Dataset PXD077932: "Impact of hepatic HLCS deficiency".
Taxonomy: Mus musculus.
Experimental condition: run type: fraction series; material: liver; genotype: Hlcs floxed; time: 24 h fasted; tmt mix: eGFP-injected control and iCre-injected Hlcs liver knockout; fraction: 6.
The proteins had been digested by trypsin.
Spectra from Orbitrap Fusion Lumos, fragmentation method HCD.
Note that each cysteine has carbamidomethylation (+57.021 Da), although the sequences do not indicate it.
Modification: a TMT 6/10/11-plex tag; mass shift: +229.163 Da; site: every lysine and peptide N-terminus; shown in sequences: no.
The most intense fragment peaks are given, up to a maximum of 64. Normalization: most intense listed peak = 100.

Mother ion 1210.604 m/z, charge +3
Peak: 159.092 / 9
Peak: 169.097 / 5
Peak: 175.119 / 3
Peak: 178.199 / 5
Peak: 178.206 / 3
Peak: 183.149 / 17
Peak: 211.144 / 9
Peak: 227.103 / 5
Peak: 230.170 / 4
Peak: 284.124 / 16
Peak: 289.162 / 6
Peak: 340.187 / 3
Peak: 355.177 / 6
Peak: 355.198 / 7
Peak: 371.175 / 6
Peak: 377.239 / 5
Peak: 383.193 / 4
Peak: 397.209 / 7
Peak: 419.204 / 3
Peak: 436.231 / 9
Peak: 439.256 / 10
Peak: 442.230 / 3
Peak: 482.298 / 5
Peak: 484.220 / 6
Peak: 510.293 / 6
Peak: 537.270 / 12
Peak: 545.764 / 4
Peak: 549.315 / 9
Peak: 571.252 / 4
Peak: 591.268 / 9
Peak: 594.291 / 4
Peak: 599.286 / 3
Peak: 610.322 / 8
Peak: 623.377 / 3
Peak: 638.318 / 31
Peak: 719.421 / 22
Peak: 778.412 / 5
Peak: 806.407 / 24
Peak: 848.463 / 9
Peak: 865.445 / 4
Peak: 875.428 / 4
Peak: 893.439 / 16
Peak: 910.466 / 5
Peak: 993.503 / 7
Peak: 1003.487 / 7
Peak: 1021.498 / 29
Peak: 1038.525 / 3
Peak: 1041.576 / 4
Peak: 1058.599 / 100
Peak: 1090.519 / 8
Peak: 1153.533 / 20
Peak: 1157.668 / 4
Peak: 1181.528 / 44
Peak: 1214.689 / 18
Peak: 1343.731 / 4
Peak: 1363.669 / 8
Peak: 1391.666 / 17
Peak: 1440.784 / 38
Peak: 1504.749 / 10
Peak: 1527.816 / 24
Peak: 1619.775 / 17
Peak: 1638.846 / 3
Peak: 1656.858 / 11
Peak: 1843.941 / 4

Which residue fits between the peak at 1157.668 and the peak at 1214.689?
The gap comes to 57.021. The residue that fits is glycine (G), residue mass 57.021.

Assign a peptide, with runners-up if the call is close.
FCTPASQCPIIDPAWESPEGVPIEGIIFGGR (high, 99%)

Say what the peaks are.
159.092 immonium W, 169.097 int PA, 175.119 y(1), 183.149 int PI-CO, 211.144 int PI, 227.103 int PE, 230.170 tag ion, 284.124 int DPA, 289.162 y(3), 340.187 int PIE, 355.177 int PAW, 371.175 int CPI, 377.239 b(1), 383.193 int PEGV, 397.209 int IDPA, 419.204 y(4)-NH3, 436.231 y(4), 439.256 int PIID, 484.220 int PAWE, 510.293 int PIEGI, 537.270 b(2), 549.315 y(5), 571.252 int PAWES, 610.322 a(3), 623.377 int PIEGII, 638.318 b(3), 719.421 y(7), 778.412 a(5), 806.407 b(5), 848.463 y(8), 865.445 a(6), 875.428 b(6)-H2O, 893.439 b(6), 993.503 a(7), 1003.487 b(7)-H2O, 1021.498 b(7), 1041.576 y(10)-NH3, 1058.599 y(10), 1153.533 a(8), 1157.668 y(11), 1181.528 b(8), 1214.689 y(12), 1343.731 y(13), 1363.669 a(10), 1391.666 b(10), 1440.784 y(14), 1504.749 b(11), 1527.816 y(15), 1619.775 b(12), 1638.846 y(16)-H2O, 1656.858 y(16)

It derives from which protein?
Phosphoenolpyruvate carboxykinase, cytosolic [GTP] (Pck1, Q9Z2V4), residues 406 to 436.

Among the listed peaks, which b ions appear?
b1, b2, b3, b5, b6, b7, b8, b10, b11 and b12.

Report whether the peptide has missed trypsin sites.
The peptide contains none.